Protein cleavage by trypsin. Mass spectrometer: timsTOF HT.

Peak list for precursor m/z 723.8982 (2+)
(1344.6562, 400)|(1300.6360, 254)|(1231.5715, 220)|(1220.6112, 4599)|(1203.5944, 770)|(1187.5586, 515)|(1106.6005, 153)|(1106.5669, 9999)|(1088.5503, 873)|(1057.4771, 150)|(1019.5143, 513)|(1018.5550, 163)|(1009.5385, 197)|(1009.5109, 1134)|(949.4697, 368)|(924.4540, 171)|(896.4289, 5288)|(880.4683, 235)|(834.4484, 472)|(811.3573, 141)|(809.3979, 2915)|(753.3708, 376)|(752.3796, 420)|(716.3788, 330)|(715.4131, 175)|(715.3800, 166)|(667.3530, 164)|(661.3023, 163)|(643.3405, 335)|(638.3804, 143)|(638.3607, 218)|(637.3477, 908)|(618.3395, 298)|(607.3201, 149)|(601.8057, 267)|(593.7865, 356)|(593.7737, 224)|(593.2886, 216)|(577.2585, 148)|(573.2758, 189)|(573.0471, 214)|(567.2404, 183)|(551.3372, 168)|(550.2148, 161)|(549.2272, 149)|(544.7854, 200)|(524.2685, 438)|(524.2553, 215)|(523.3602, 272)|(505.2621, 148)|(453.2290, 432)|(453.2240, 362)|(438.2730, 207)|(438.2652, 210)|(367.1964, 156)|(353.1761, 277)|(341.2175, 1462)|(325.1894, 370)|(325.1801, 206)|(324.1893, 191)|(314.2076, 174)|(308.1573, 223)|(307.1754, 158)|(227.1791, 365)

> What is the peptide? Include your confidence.
1. LLNPLSGDLAFMR | high, 99%

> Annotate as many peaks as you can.
1106.5669 (y10), 896.4289 (y8), 1220.6112 (y11), 809.3979 (y7), 341.2175 (b3), 1009.5109 (y9), 637.3477 (y5), 1088.5503 (y10-H2O), 1203.5944 (y11-NH3), 524.2685 (y4), 453.2290 (y3), 752.3796 (y6), 325.1894 (LNP internal), 227.1791 (b2), 601.8057 (y11-H2O++), 438.2730 (b4), 544.7854 (y10-H2O++), 324.1893 (b3-NH3), 715.3800 (prec-NH3++), 667.3530 (y12++), 505.2621 (y9++), 638.3804 (b6)

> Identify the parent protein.
Phenylalanine--tRNA ligase beta subunit (pheT, A0A3M7TGJ8), residues 543 to 555.

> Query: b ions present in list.
b2, b3, b4 and b6.

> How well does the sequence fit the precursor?
Referenced to the computed m/z of 723.8923, the error is +8.1 ppm.